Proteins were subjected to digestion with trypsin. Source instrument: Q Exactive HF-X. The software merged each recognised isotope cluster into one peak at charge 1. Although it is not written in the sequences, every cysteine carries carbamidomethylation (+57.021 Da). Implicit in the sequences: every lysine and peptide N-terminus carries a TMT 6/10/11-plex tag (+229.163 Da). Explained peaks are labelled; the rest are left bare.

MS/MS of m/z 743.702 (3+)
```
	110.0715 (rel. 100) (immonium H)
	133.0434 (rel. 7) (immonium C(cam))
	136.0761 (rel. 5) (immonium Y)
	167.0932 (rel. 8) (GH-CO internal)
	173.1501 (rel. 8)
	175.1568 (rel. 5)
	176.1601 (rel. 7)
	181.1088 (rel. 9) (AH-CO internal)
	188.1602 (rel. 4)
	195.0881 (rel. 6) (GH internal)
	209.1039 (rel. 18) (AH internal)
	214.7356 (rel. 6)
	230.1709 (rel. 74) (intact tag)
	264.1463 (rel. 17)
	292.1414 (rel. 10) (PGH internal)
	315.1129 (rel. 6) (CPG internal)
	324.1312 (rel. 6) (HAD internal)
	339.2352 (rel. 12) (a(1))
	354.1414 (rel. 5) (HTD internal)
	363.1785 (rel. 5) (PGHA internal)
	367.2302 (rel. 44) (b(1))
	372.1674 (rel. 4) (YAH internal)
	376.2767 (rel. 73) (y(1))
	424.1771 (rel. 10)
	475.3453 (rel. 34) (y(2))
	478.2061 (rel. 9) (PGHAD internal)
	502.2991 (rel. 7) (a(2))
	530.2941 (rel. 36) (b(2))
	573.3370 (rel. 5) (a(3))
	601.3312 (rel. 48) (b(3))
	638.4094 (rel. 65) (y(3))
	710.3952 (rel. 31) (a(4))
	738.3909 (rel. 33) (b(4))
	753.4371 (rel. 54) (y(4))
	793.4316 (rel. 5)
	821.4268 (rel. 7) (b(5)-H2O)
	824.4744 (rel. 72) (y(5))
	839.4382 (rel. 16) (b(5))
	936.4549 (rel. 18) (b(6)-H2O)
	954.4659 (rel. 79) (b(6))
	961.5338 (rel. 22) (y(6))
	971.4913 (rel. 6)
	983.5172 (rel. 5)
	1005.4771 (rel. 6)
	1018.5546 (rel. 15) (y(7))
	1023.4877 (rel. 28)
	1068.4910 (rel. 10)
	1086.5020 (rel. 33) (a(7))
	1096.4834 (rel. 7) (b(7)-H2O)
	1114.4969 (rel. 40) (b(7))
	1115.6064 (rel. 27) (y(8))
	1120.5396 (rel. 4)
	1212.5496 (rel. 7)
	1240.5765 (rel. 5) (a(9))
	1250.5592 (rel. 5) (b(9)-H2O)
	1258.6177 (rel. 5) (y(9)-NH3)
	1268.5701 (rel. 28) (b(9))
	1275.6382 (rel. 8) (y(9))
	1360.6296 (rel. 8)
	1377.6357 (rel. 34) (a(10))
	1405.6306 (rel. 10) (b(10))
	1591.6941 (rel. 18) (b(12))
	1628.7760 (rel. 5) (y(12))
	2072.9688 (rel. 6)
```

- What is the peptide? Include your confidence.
  HYAHTDCPGHADYVK (confidence 99%)

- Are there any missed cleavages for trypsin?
  Zero.

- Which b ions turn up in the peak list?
  b1, b2, b3, b4, b5, b6, b7, b9, b10 and b12.